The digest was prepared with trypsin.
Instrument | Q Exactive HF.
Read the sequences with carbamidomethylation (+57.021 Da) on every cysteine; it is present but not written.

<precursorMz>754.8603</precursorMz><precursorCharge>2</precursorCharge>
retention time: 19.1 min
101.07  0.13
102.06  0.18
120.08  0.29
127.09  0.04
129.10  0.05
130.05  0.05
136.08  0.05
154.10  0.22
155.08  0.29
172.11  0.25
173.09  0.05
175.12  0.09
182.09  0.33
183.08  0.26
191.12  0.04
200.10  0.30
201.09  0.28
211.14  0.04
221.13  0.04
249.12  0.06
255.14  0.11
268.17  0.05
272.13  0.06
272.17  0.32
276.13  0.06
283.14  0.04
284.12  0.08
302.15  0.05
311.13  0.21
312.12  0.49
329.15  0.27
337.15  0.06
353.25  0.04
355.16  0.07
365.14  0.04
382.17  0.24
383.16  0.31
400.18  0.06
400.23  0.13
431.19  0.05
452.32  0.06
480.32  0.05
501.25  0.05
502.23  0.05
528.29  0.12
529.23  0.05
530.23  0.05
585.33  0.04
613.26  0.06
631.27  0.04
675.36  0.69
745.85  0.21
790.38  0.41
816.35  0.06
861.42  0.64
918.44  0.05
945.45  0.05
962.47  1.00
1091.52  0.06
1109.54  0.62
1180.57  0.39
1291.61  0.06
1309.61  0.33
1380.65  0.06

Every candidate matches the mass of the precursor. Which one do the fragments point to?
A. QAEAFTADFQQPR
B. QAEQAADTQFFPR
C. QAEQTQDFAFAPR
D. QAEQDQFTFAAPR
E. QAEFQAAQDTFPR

A, namely QAEAFTADFQQPR.

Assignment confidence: confident
Ions assigned:
962.47 → y8
675.36 → y5
861.42 → y7
1109.54 → y9
312.12 → b3-NH3
790.38 → y6
1180.57 → y10
182.09 → b2-H2O
1309.61 → y11
272.17 → y2
383.16 → b4-NH3
200.10 → b2
120.08 → immonium F
155.08 → int. TA-H2O
201.09 → int. AE
329.15 → b3
183.08 → b2-NH3
172.11 → a2
382.17 → b4-H2O
311.13 → b3-H2O
745.85 → p-H2O^2
102.06 → immonium E
101.07 → a1
400.23 → y3
528.29 → y4
255.14 → y2-NH3
175.12 → y1
276.13 → int. FQ
400.18 → b4
1380.65 → y12
816.35 → b8-H2O
1091.52 → y9-H2O
249.12 → int. FT
1291.61 → y11-H2O
501.25 → int. FQQP
173.09 → int. TA
945.45 → y8-NH3
530.23 → b5-NH3
221.13 → int. FT-CO
631.27 → b6-NH3